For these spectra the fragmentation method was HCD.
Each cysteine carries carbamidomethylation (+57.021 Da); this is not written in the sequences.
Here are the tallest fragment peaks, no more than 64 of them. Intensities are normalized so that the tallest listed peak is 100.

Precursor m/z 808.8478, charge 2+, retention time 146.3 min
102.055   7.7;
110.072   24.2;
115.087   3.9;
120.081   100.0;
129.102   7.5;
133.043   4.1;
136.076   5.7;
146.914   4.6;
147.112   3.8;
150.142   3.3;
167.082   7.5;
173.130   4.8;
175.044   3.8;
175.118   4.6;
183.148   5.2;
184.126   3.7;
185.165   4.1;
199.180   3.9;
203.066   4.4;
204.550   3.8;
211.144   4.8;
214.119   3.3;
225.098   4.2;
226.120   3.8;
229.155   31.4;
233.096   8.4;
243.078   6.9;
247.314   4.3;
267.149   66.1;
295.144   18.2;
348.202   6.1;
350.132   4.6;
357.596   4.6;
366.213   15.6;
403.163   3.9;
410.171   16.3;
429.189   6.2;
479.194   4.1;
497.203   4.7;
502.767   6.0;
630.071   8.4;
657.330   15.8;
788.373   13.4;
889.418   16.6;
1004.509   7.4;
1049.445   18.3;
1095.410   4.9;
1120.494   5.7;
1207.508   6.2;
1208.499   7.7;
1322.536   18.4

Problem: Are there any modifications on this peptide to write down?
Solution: No, there is none to report.

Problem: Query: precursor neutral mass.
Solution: Subtract 1.00728 from the m/z and multiply the result by 2: 1615.681 Da.

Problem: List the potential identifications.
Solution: FFDSACTMGAYHPL (99%)

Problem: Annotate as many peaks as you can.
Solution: 120.08 imm(F) | 267.15 a2 | 229.16 y2 | 110.07 imm(H) | 1322.54 y12 | 1049.45 y9 | 295.14 b2 | 889.42 y8 | 410.17 b3 | 657.33 y6 | 366.21 y3 | 788.37 y7 | 233.10 TM internal | 429.19 GAYH internal | 1207.51 y11 | 348.20 y3-H2O | 136.08 imm(Y) | 1120.49 y10 | 211.14 y2-H2O | 497.20 b4 | 350.13 FDS internal | 203.07 DS internal | 133.04 imm(C(cam)) | 479.19 b4-H2O

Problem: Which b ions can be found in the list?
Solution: b2, b3 and b4.